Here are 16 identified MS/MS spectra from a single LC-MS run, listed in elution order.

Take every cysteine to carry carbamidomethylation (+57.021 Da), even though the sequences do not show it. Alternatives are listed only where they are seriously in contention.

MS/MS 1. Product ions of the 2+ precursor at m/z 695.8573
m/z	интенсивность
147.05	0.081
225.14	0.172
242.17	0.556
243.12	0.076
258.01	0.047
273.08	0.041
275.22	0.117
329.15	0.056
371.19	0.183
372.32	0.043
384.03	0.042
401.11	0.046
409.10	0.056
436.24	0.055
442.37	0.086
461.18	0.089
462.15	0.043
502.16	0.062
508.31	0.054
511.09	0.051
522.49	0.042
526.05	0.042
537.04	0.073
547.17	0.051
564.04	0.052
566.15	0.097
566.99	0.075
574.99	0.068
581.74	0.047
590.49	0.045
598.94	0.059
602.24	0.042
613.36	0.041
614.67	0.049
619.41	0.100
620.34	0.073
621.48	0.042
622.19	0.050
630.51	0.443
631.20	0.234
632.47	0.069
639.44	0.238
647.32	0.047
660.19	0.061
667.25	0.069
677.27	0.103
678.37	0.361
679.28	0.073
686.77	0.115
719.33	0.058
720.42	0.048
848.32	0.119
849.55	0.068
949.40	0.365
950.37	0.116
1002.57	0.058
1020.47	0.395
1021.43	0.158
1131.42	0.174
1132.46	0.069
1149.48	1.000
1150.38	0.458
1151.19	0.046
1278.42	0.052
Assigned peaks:
- 147.05: y1 +K
- 275.22: y2 +K
- 461.18: y4 +SV
- 590.49: y5 +E
- 719.33: y6 +E
- 848.32: y7 +E
- 949.40: y8 +T
- 1020.47: y9 +A
- 1149.48: y10 +E
- 639.44: y11++ +Q
- 242.17: b2 +IQ
- 371.19: b3 +E
- 442.37: b4 +A
- 1002.57: y9-H2O
- 1131.42: y10-H2O
- 566.15: y10-H2O++
- 630.51: y11-H2O++
- 225.14: b2-NH3
- 526.05: b5-NH3
- 686.77: precursor-H2O++
- 372.32: b3 isotope
- 950.37: y8 isotope
- 1021.43: y9 isotope
- 1150.38: y10 isotope
Candidate sequences:
* IQEATEEESVKK - very high
Bonds covered: 10 of 11

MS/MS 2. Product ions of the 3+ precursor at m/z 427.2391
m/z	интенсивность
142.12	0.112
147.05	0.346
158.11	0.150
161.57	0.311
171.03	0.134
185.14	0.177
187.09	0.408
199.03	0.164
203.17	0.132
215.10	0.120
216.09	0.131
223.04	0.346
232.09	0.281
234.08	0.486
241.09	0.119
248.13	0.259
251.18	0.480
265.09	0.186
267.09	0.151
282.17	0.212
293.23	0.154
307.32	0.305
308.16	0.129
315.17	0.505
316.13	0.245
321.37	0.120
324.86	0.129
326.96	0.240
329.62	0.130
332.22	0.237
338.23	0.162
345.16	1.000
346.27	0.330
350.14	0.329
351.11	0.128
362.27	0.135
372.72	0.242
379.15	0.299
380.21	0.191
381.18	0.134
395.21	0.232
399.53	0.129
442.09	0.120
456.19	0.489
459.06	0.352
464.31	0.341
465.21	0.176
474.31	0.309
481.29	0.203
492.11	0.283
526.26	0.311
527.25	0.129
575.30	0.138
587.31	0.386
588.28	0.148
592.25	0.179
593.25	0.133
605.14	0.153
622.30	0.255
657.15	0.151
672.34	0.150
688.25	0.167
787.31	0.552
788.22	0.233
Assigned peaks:
- 147.05: y1 +K
- 248.13: y2 +T
- 345.16: y3 +P
- 474.31: y4 +E
- 587.31: y5 +I
- 251.18: b2 +HL
- 350.14: b3 +V
- 464.31: b4 +N
- 592.25: b5 +Q
- 332.22: b3-H2O
- 223.04: a2
- 588.28: y5 isotope
Candidate sequences:
* HLVNQTIEPTK - very high
Bonds covered: 9 of 10

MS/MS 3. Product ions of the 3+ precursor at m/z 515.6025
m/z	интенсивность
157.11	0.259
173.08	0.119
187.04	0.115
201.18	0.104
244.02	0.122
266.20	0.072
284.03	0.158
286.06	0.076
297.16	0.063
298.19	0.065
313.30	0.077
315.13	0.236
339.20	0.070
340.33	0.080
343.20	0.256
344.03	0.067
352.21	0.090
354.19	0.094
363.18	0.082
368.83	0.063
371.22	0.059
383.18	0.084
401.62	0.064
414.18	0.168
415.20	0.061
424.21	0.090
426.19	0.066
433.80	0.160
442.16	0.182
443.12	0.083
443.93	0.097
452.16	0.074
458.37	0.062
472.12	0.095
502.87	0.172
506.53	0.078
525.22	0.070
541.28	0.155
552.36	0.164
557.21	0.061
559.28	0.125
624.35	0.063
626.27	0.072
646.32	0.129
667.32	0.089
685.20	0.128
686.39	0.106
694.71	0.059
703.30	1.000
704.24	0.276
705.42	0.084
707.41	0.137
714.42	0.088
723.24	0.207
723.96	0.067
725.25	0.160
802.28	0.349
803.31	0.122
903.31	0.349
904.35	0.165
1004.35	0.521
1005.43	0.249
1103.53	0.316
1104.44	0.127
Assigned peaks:
- 284.03: y2 +HK
- 371.22: y3 +S
- 472.12: y4 +T
- 559.28: y5 +S
- 646.32: y6 +S
- 703.30: y7 +G
- 352.21: y7++
- 802.28: y8 +V
- 903.31: y9 +T
- 452.16: y9++
- 1004.35: y10 +T
- 502.87: y10++
- 1103.53: y11 +V
- 552.36: y11++
- 368.83: y11+++
- 694.71: y14++ +EGV
- 723.24: y15++ +G
- 157.11: b2 +VG
- 286.06: b3 +E
- 343.20: b4 +G
- 442.16: b5 +V
- 541.28: b6 +V
- 266.20: y2-H2O
- 354.19: y3-NH3
- 714.42: y15-H2O++
- 424.21: b5-H2O
- 624.35: b7-H2O
- 315.13: a4
- 414.18: a5
- 704.24: y7 isotope
- 803.31: y8 isotope
- 904.35: y9 isotope
- 1005.43: y10 isotope
- 1104.44: y11 isotope
Candidate sequences:
* VGEGVVTTVGSSTSHK - very high
Bonds covered: 14 of 15

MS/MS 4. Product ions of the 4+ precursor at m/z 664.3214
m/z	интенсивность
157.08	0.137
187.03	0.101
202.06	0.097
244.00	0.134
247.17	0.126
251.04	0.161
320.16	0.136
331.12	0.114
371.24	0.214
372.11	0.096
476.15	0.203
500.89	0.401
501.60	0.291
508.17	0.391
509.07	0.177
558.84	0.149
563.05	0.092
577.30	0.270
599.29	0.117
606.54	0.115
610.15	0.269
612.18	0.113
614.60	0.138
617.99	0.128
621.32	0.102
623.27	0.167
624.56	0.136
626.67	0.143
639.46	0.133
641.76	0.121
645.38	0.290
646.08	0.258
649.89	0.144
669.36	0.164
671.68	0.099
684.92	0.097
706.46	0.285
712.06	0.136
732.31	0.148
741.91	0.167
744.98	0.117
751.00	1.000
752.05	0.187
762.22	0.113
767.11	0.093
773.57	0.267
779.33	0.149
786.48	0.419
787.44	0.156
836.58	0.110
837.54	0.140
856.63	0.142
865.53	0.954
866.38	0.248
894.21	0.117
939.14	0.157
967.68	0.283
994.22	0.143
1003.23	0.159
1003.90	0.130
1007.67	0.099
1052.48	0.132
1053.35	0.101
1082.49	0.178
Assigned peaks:
- 371.24: y3 +PVR
- 508.17: y4 +H
- 623.27: y5 +D
- 1082.49: y10
- 751.00: y14++
- 500.89: y14+++
- 786.48: y15++ +A
- 865.53: y17++ +GT
- 939.14: y18++ +M[Oxidation]
- 967.68: y19++ +G
- 1003.23: y20++ +A
- 157.08: b2 +GV
- 320.16: b3 +Y
- 509.07: y4 isotope
Candidate sequences:
* GVYSNEAGM[Oxidation]GTAPIAHSTATVDHPVR - very high
Bonds covered: 12 of 25

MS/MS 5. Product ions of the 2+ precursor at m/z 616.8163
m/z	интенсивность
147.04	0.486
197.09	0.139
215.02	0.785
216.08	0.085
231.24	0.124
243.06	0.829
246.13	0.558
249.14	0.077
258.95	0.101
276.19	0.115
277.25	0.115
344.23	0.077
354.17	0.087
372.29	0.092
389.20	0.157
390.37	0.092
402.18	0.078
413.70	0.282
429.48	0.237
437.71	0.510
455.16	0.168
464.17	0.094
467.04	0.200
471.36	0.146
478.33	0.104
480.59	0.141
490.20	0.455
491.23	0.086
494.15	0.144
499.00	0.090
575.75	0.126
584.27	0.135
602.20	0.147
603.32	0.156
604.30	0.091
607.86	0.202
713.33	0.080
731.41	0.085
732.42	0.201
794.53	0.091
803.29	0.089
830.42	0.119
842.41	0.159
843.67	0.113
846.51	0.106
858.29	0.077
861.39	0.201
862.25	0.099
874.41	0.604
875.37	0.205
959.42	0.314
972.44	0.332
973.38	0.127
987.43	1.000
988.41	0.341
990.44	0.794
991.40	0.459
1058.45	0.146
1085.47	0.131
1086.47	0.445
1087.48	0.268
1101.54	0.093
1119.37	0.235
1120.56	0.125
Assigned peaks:
- 147.04: y1 +K
- 276.19: y2 +E
- 389.20: y3 +I
- 490.20: y4 +T
- 603.32: y5 +I
- 732.42: y6 +E
- 861.39: y7 +E
- 990.44: y8 +E
- 1119.37: y9 +E
- 243.06: b2 +LE
- 1086.47: b9
- 354.17: b3-H2O
- 215.02: a2
- 344.23: a3
- 602.20: a5
- 1058.45: a9
- 607.86: precursor-H2O++
- 491.23: y4 isotope
- 862.25: y7 isotope
- 991.40: y8 isotope
- 1087.48: b9 isotope
- 1120.56: y9 isotope
Candidate sequences:
* LEEEEITIEK - very high
Bonds covered: 9 of 9

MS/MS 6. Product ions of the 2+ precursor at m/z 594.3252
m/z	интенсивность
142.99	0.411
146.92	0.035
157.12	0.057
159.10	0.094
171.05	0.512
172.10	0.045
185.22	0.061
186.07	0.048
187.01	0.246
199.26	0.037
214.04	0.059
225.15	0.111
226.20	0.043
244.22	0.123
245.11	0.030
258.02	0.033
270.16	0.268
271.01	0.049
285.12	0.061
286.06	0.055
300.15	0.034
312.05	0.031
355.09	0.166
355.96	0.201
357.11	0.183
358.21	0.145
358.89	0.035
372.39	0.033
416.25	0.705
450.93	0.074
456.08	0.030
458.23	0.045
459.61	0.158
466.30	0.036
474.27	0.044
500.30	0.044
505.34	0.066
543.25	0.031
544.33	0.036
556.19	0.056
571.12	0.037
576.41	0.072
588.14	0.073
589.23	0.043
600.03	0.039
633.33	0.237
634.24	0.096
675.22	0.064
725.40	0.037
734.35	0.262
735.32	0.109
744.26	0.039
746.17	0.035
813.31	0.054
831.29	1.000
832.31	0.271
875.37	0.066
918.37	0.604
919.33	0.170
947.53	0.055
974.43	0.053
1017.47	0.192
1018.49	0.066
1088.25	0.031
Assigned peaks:
- 244.22: y2 +PK
- 358.21: y3 +N
- 505.34: y4 +F
- 576.41: y5 +A
- 633.33: y6 +G
- 734.35: y7 +T
- 831.29: y8 +P
- 416.25: y8++
- 918.37: y9 +S
- 459.61: y9++
- 1017.47: y10 +V
- 171.05: b2 +GI
- 270.16: b3 +V
- 142.99: a2
- 634.24: y6 isotope
- 735.32: y7 isotope
- 832.31: y8 isotope
- 919.33: y9 isotope
- 1018.49: y10 isotope
Candidate sequences:
* GIVSPTGAFNPK - very high
Bonds covered: 9 of 11

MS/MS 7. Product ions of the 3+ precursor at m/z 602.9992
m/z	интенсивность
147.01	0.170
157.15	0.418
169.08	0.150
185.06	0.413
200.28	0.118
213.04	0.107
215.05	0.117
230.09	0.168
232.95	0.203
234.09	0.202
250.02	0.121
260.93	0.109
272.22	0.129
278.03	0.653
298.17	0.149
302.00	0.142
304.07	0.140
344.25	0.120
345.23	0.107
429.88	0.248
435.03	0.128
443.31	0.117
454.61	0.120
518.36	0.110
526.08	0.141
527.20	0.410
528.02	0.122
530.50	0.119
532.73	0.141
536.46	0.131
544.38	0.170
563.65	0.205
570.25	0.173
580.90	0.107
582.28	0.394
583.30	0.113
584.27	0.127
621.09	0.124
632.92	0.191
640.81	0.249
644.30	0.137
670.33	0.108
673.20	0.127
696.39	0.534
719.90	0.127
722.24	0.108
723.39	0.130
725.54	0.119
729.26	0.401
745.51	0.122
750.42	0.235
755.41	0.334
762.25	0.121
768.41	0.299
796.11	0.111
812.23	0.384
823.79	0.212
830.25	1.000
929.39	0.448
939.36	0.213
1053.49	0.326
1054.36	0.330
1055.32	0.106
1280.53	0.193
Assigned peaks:
- 768.41: y7
- 1053.49: y10 +DGL
- 584.27: y11++ +I
- 1280.53: y12 +N
- 640.81: y12++
- 755.41: y14++ +TQ
- 812.23: y15++ +I
- 185.06: b2 +AI
- 298.17: b3 +I
- 302.00: y3-NH3
- 750.42: y7-H2O
- 157.15: a2
- 527.20: b5 or y10++
Candidate sequences:
* AIITQNIDGLHQLAGSR - high
Bonds covered: 6 of 16

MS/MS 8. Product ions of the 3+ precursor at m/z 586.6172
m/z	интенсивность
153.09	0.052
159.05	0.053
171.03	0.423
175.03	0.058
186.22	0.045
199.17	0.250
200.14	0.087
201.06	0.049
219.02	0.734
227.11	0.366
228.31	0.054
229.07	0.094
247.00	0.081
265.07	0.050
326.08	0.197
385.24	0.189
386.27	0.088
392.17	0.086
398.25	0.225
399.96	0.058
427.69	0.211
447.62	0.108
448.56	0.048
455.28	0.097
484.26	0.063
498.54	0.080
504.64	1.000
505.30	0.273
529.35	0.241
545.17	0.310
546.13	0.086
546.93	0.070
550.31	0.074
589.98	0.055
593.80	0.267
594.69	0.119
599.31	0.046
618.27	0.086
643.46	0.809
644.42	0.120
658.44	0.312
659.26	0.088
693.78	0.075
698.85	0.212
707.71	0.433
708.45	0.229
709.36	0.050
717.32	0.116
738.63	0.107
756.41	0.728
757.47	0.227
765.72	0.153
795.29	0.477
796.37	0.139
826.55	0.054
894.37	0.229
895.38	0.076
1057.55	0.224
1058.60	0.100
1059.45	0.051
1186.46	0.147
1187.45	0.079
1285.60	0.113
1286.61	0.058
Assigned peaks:
- 175.03: y1 +R
- 385.24: y3 +PI
- 545.17: y4 +C
- 658.44: y5 +L
- 795.29: y6 +H
- 398.25: y6++
- 894.37: y7 +V
- 447.62: y7++
- 1057.55: y8 +Y
- 529.35: y8++
- 1186.46: y9 +E
- 593.80: y9++
- 1285.60: y10 +V
- 643.46: y10++
- 707.71: y11++ +E
- 756.41: y12++ +P
- 504.64: y12+++
- 247.00: b2 +DM
- 698.85: y11-H2O++
- 326.08: b3-H2O
- 219.02: a2
- 546.13: y4 isotope
- 659.26: y5 isotope
- 796.37: y6 isotope
- 895.38: y7 isotope
- 1058.60: y8 isotope
- 1187.45: y9 isotope
- 1286.61: y10 isotope
Candidate sequences:
* DMPEVEYVHLCPIR - very high
Bonds covered: 11 of 13

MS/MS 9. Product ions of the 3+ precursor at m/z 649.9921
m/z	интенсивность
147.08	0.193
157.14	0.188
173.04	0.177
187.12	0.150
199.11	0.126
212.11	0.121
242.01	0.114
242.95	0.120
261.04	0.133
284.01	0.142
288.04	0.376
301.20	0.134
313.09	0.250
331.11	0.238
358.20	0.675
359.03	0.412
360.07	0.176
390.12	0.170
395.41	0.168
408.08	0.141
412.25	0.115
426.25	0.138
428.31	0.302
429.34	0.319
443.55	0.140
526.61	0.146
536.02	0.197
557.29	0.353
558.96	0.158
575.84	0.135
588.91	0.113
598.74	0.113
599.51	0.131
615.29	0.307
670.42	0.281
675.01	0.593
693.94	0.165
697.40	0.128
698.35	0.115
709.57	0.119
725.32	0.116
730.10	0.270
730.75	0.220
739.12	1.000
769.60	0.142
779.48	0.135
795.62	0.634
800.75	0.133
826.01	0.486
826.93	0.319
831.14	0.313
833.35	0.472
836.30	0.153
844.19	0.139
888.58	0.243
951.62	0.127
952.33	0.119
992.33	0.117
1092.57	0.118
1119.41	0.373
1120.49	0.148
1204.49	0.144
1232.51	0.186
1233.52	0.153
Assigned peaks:
- 147.08: y1 +K
- 261.04: y2 +N
- 358.20: y3 +P
- 429.34: y4 +A
- 615.29: y6 +SV
- 536.02: y10++
- 675.01: y12++ +FM
- 739.12: y13++ +Q
- 795.62: y14++ +I
- 831.14: y15++ +A
- 888.58: y16++ +D
- 173.04: b2 +GD
- 288.04: b3 +D
- 331.11: a4
Candidate sequences:
* GDDAIQFMLDRASVAPNK - very high
Bonds covered: 11 of 17

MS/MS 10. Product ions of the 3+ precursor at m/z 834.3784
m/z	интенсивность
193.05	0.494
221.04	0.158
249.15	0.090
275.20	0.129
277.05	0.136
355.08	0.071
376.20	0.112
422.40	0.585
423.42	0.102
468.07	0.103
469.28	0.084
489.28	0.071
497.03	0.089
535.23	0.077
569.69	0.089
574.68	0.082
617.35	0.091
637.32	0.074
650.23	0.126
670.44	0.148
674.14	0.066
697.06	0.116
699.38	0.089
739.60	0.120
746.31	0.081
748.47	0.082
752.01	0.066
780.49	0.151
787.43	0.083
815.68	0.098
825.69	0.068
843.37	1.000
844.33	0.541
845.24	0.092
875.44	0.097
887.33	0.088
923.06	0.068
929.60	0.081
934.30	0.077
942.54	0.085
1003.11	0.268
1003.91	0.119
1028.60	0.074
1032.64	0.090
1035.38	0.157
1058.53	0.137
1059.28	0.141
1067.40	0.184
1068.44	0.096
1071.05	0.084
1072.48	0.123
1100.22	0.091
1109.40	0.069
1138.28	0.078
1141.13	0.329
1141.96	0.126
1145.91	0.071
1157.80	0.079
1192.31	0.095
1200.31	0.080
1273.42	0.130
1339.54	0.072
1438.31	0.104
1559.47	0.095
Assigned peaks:
- 275.20: y2 +QK
- 376.20: y3 +T
- 489.28: y4 +L
- 617.35: y5 +Q
- 746.31: y6 +E
- 843.37: y7 +P
- 422.40: y7++
- 942.54: y8 +V
- 929.60: y15++
- 1003.11: y16++ +M[Oxidation]
- 1067.40: y17++ +E
- 1141.13: y18++ +F
- 815.68: y19+++ +Y
- 221.04: b2 +GY
- 497.03: b4 +FE
- 1138.28: b9
- 569.69: b9++
- 1559.47: b12 +YEE
- 780.49: b12++
- 1058.53: y17-H2O++
- 193.05: a2
- 844.33: y7 isotope
Candidate sequences:
* GYFEM[Oxidation]ELDHYEEVPEQLTQK - very high
Bonds covered: 13 of 19

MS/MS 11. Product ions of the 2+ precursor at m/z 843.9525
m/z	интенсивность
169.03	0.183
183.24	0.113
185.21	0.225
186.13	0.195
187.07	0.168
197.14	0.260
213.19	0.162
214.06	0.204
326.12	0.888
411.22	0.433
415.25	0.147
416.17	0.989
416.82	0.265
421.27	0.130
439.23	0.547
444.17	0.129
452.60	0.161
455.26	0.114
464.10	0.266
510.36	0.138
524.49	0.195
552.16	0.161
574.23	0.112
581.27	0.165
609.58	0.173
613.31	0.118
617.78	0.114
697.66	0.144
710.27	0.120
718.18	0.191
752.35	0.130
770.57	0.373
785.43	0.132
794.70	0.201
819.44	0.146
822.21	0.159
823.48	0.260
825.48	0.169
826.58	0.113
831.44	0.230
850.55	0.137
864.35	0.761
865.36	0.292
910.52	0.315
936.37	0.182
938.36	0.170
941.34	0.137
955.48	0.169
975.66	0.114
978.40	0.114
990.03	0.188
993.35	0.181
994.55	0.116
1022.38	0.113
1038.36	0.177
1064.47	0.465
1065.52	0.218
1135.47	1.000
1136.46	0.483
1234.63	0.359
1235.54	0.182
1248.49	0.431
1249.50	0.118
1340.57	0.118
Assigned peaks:
- 464.10: y4
- 710.27: y6 +FV
- 864.35: y8 +PG
- 993.35: y9 +E
- 1064.47: y10 +A
- 1135.47: y11 +A
- 1248.49: y12 +I
- 326.12: b3 +LPD
- 439.23: b4 +I
- 552.16: b5 +I
- 823.48: b8 +AAE
- 421.27: b4-H2O
- 411.22: a4
- 865.36: y8 isotope
- 994.55: y9 isotope
- 1065.52: y10 isotope
- 1136.46: y11 isotope
- 1249.50: y12 isotope
Candidate sequences:
* LPDIIAAEPGFVTTDK - very high
Bonds covered: 8 of 15

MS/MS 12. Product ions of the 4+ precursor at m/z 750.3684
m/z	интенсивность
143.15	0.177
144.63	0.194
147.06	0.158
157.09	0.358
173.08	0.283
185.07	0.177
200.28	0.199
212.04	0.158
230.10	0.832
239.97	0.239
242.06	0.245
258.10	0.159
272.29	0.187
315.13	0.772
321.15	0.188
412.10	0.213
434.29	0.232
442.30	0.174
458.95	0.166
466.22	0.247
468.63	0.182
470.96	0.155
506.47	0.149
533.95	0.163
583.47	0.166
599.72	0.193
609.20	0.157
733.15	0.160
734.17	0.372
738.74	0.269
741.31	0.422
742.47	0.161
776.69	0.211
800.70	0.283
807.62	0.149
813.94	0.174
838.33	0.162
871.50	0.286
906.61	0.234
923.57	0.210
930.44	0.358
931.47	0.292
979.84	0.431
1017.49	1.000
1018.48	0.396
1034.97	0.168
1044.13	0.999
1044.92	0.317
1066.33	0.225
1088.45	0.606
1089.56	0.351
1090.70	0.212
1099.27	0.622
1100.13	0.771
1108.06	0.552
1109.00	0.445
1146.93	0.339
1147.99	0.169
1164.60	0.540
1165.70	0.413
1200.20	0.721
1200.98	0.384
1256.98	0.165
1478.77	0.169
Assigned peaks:
- 147.06: y1 +K
- 321.15: y3 +SS
- 434.29: y4 +I
- 734.17: y6 +YH
- 930.44: y8 +PV
- 1017.49: y9 +S
- 979.84: y17++
- 1044.13: y18++ +E
- 1108.06: y19++ +Q
- 1164.60: y20++ +L
- 776.69: y20+++
- 1200.20: y21++ +A
- 800.70: y21+++
- 1256.98: y22++ +I
- 838.33: y22+++
- 173.08: b2 +DG
- 230.10: b3 +G
- 212.04: b3-H2O
- 1034.97: b20++ or y18-H2O++
- 1018.48: y9 isotope
Candidate sequences:
* DGGIGSIALQEETIHAMEESPVYHISSK - very high
Bonds covered: 14 of 27

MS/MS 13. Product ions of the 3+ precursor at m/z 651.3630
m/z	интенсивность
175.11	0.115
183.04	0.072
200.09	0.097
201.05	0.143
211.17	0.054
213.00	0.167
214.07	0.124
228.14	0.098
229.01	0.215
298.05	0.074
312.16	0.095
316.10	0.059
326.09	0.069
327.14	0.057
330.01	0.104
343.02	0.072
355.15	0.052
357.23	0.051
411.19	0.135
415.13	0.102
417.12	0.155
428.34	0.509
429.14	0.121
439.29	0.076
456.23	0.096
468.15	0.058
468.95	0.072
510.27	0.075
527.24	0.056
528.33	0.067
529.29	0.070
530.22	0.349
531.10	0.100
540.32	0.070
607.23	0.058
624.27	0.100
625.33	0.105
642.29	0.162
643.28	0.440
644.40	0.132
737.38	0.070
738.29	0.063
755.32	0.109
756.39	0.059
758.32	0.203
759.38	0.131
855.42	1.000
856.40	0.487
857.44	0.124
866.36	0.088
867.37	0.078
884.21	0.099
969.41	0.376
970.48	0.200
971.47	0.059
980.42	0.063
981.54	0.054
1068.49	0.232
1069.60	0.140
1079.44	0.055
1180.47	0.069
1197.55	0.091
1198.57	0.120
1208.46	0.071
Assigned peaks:
- 175.11: y1 +R
- 417.12: y3 +IE
- 530.22: y4 +L
- 643.28: y5 +I
- 758.32: y6 +D
- 855.42: y7 +P
- 428.34: y7++
- 969.41: y8 +N
- 1068.49: y9 +V
- 1197.55: y10 +E
- 229.01: b2 +ID
- 330.01: b3 +T
- 528.33: b5 +VV
- 642.29: b6 +N
- 755.32: b7 +I
- 625.33: y5-H2O
- 312.16: b3-H2O
- 411.19: b4-H2O
- 510.27: b5-H2O
- 624.27: b6-H2O
- 737.38: b7-H2O
- 866.36: b8-H2O
- 1079.44: b10-H2O
- 540.32: b10-H2O++
- 201.05: a2
- 531.10: y4 isotope
- 644.40: y5 isotope
- 756.39: b7 isotope
- 856.40: y7 isotope
- 970.48: y8 isotope
- 1069.60: y9 isotope
Candidate sequences:
* IDTVVNIEVNPDILIER - very high
Bonds covered: 13 of 16

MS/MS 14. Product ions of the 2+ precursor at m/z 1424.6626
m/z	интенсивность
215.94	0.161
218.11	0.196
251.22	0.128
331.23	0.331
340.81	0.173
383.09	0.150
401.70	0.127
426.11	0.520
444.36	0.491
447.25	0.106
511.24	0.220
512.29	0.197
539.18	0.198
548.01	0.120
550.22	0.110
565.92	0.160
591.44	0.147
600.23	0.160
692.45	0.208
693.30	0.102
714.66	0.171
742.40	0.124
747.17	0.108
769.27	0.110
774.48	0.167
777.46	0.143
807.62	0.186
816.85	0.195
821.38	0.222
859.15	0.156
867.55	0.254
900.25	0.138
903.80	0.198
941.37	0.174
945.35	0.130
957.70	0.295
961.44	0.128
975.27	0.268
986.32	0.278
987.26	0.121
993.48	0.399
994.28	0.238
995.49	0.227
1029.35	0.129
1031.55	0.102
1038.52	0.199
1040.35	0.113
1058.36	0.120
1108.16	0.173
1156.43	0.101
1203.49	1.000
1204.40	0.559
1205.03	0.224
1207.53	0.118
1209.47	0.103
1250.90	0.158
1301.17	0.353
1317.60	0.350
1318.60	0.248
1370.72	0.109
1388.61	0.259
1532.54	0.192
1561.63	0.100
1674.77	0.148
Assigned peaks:
- 218.11: y2 +AK
- 331.23: y3 +I
- 444.36: y4 +I
- 591.44: y5 +F
- 692.45: y6 +T
- 821.38: y7 +E
- 993.48: y9 +GD
- 1203.49: y11 +PI
- 1317.60: y12 +N
- 1388.61: y13 +A
- 1674.77: y16 +DGN
- 426.11: b3 +FYD
- 539.18: b4 +I
- 1370.72: y13-H2O
- 1156.43: b9-H2O
- 511.24: a4
- 693.30: y6 isotope
- 994.28: y9 isotope
- 1204.40: y11 isotope
- 1318.60: y12 isotope
Candidate sequences:
* FYDIACEFQDGNANPIGDETFIIAK - very high
Bonds covered: 13 of 24

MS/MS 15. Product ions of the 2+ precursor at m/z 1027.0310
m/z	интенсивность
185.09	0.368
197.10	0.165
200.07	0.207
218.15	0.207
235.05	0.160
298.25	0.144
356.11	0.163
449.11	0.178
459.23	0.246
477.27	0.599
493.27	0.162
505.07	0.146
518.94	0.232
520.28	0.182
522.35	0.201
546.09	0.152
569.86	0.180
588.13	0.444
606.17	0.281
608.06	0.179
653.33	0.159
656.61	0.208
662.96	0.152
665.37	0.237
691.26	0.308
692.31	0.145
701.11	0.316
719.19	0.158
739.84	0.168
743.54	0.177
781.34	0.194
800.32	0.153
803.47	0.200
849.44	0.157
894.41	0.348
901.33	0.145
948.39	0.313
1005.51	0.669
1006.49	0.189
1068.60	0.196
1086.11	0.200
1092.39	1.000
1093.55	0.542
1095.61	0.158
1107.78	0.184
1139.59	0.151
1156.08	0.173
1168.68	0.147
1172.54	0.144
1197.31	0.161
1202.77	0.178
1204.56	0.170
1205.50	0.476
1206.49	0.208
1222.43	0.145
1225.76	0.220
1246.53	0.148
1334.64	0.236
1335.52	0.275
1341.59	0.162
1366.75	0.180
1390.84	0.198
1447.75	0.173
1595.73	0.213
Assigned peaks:
- 218.15: y2 +AK
- 691.26: y7
- 948.39: y10 +GTV
- 1005.51: y11 +G
- 1092.39: y12 +S
- 1205.50: y13 +L
- 1334.64: y14 +E
- 1447.75: y15 +L
- 606.17: b5
- 719.19: b6 +L
- 200.07: y2-H2O
- 588.13: b5-H2O
- 701.11: b6-H2O
- 449.11: a4
- 459.23: b4-H2O or y5-H2O
- 477.27: y5 or b4
- 692.31: y7 isotope
- 1006.49: y11 isotope
- 1093.55: y12 isotope
- 1206.49: y13 isotope
Candidate sequences:
* EISFELELSGGTVTIGAMAK - high
Bonds covered: 8 of 19

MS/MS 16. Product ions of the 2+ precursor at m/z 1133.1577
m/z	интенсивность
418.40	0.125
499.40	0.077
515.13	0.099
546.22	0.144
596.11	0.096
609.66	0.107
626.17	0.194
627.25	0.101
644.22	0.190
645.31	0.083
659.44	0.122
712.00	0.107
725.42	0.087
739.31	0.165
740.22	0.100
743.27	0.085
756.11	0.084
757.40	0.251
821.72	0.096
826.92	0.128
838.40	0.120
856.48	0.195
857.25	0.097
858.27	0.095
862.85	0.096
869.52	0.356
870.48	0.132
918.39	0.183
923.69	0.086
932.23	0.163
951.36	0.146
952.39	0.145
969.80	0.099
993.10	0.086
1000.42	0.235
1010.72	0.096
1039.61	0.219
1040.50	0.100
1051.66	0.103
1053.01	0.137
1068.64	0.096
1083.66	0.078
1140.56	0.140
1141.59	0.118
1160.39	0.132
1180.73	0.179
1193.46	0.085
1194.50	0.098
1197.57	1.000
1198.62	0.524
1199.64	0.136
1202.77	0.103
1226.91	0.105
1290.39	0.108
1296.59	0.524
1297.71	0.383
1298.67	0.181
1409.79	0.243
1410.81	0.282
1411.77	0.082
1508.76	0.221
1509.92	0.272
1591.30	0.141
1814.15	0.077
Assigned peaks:
- 418.40: y4
- 546.22: y6 +GA
- 659.44: y7 +I
- 869.52: y9 +PL
- 1039.61: y11 +GL
- 1140.56: y12 +T
- 1197.57: y13 +G
- 1296.59: y14 +V
- 1409.79: y15 +I
- 1508.76: y16 +V
- 644.22: b6
- 757.40: b7 +I
- 856.48: b8 +V
- 1068.64: b10 +IV
- 626.17: b6-H2O
- 739.31: b7-H2O
- 838.40: b8-H2O
- 951.36: b9-H2O
- 1051.66: b10-NH3
- 645.31: b6 isotope
- 870.48: y9 isotope
- 1141.59: y12 isotope
- 1198.62: y13 isotope
- 1297.71: y14 isotope
Candidate sequences:
* TIEDGQIVIVGTGLPLIGASLAK - very high
Bonds covered: 11 of 22

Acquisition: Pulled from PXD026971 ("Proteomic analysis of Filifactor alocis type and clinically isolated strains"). Sample: Filifactor alocis. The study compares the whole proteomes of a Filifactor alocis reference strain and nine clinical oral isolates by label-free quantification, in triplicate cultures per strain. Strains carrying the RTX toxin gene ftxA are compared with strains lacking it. Recorded for this sample: material: cells; medium: fastidious anaerobe agar; time: 3 days; extract: tryptic digest (PreOmics iST). The peptides come from proteins digested with trypsin. The mass spectrometer used was Orbitrap Fusion, with HCD as the fragmentation method. Fragment tolerance: 0.5 m/z.